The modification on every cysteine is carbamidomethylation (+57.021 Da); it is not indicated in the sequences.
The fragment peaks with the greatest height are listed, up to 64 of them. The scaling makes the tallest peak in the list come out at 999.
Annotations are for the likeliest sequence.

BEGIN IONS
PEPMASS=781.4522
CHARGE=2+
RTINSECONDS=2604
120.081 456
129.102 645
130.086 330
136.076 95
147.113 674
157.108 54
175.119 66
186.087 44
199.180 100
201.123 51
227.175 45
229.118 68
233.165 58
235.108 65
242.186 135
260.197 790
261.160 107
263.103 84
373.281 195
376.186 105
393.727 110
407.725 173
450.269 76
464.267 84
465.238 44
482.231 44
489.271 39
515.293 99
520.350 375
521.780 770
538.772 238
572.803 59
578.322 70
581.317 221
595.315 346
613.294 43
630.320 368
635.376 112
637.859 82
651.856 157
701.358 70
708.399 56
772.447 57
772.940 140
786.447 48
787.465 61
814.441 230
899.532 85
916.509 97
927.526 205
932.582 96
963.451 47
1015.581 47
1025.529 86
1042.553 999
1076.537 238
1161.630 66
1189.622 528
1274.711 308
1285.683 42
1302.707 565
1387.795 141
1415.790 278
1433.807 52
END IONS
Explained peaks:
y1: 147.113
y2: 260.197
y3: 373.281
y4: 520.350
y5: 635.376
y8: 932.582
b4: 515.293
b5: 630.320
b6: 701.358
b7: 814.441
b7^2+: 407.725
b8: 927.526
b8^2+: 464.267
b9: 1042.553
b9^2+: 521.780
b10: 1189.622
b10^2+: 595.315
b11: 1302.707
b11^2+: 651.856
b12: 1415.790
b12^2+: 708.399
y1-H2O: 129.102
y1-NH3: 130.086
y2-H2O: 242.186
y12-H2O: 1387.795
b5-NH3: 613.294
b9-NH3: 1025.529
b11-NH3: 1285.683
a7: 786.447
a8: 899.532
a10: 1161.630
a11: 1274.711
prec-H2O^2+: 772.447
prec-NH3^2+: 772.940
internal LI-CO: 199.180
internal ID-CO: 201.123
internal LI: 227.175
internal ID: 229.118
internal FL-CO: 233.165
internal DF-CO: 235.108
internal FL: 261.160
internal DF: 263.103
internal IDF: 376.186
internal LIDF: 489.271
imm F: 120.081
Peptide: RKTEDALIDFLLK (prob. 99%)
Chemical formula: C71H120N18O21
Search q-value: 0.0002
Protein: DUF1911 domain-containing protein (Cthe_2826, A3DJ96)
Position in protein: 130-142
Organism: Acetivibrio thermocellus
Observed mass: 1560.890 Da
Residues the ladder does not order: R1-E4

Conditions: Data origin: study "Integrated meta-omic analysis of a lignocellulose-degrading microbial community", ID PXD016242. Experimental condition: organism: SEM1b microbial consortium (Ruminiclostridium thermocellum, Coprothermobacter proteolyticus, Methanothermobacter thermautotrophicus and others); material: cells from culture; medium: spruce cellulose medium; time: 23 h. Digestion enzyme: trypsin. The mass spectrometer used was Q Exactive, with HCD as the fragmentation method.